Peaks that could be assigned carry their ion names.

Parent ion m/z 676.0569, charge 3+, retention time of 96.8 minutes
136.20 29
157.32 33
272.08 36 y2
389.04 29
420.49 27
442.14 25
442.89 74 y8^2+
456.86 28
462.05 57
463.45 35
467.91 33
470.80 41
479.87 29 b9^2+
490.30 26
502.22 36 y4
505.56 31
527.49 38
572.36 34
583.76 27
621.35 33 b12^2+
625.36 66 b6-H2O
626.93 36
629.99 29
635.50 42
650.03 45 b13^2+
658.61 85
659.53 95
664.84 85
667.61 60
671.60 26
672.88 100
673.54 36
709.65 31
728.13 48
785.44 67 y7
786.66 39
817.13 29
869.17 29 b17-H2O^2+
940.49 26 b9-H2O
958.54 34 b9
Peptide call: [Carbamyl]-IKAETGLTTIAVGLITEPR (30%)

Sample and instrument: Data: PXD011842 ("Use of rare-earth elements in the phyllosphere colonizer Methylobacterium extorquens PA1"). Taxon: Methylorubrum extorquens PA1. Sample conditions: strain: PA1; material: bacterial cells; setting: in planta (Arabidopsis thaliana phyllosphere). Proteolytic enzyme: trypsin. The mass spectrometer used was Orbitrap Fusion, with HCD as the fragmentation method. MS2 resolution: low (0.5 m/z tolerance).